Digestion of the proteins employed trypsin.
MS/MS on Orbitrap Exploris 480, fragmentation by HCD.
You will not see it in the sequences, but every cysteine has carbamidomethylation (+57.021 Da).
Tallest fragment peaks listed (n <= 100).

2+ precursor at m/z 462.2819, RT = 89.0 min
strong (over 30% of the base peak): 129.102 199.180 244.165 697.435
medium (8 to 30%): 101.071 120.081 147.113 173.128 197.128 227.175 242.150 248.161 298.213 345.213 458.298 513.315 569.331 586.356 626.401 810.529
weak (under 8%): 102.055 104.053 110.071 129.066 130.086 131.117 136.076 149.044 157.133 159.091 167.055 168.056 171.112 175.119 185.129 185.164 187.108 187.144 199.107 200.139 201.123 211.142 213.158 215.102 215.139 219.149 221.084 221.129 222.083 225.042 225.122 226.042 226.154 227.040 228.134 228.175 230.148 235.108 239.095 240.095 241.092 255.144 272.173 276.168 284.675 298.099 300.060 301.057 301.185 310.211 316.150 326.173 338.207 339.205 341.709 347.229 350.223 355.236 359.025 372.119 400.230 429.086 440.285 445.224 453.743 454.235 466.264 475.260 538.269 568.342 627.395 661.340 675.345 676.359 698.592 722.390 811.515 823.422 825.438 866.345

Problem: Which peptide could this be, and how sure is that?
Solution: [-17.0265]-QLLQITPK (confident)

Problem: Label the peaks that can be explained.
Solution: 101.071 = imm Q; 129.102 = y1-H2O+; 130.086 = y1-NH3+; 147.113 = y1+; 197.128 = a2+; 225.122 = b2+; 226.154 = y2-H2O+; 244.165 = y2+; 284.675 = y5-H2O++; 310.211 = a3+; 338.207 = b3+; 341.709 = y6-NH3++; 345.213 = y3+; 350.223 = y6++; 355.236 = LLQ internal; 440.285 = y4-H2O+; 458.298 = y4+; 466.264 = b4+; 568.342 = y5-H2O+; 569.331 = y5-NH3+; 586.356 = y5+
Further peaks fit a co-eluting peptide: IIAILQPR [z=2] - 175.119 = y1+; 227.175 = b2+; 272.173 = y2+; 298.213 = b3+; 400.230 = y3+; 513.315 = y4+; 626.401 = y5+; 697.435 = y6+